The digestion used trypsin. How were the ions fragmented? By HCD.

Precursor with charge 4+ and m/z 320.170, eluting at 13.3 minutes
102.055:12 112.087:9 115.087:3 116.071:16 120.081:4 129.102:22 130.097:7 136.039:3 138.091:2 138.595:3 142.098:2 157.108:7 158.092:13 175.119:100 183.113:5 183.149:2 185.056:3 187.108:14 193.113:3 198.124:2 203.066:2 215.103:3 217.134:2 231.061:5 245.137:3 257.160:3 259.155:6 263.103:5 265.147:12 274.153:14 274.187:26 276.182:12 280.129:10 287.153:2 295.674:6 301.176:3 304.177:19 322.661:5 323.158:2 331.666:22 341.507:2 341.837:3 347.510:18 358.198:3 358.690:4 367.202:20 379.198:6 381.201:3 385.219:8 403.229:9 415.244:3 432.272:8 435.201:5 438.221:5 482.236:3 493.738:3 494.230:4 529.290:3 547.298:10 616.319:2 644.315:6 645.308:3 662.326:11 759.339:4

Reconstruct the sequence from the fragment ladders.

Taking the precursor at m/z 320.170 with its charge of 4+, we get a neutral mass of 1276.651 Da.

The y ions, taken from the C-terminus, build up from water plus a proton (19.018):
y1 175.119: +156.101 = R
y2 274.187: +99.068 = V
y3 403.229: +129.042 = E
From the last y ion up to MH+: 874.43 = a stretch of undetermined residues

Stepping through the b ions from the N-terminus, beginning from a proton (1.007):
b2 304.177: +303.170 = tentatively F + R, order unknown
b3 432.272: +128.095 = K
b4 547.298: +115.026 = D
b5 662.326: +115.028 = D

From b 662.326, y 403.229 and the neutral mass: 213.11 = tentatively G + R, or N + V, order unknown

So far the sequence reads [303.170]KDD[213.11]EVR, with masses in place of the unread parts.

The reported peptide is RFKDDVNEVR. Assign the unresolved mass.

Gap 303.170 -> RF (303.170)
Gap 213.11 -> VN (213.111)
Its calculated mass is 1276.652 Da, and the precursor gives 1276.651.

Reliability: 99%
Identified fragments:
y1: 175.119
y2: 274.187
b5++: 331.666
b2: 304.177
int(DV-CO): 187.108
b4++: 274.153
y1-NH3: 158.092
a2: 276.182
b4-H2O++: 265.147
Imm-E: 102.055
b5: 662.326
b4: 547.298
y3: 403.229
Imm-R-NH3: 112.087
b3: 432.272
y3-H2O: 385.219
y1-H2O: 157.108
b5-H2O: 644.315
int(DD): 231.061
b5-H2O++: 322.661
b7++: 438.221
b8-NH3++: 494.230
Imm-F: 120.081
y2-NH3: 257.160
b4-H2O: 529.290
b8-H2O++: 493.738
y3-H2O++: 193.113
int(DV): 215.103
b3-NH3: 415.244
b6++: 381.201
int(DD-CO): 203.066
b2-NH3: 287.153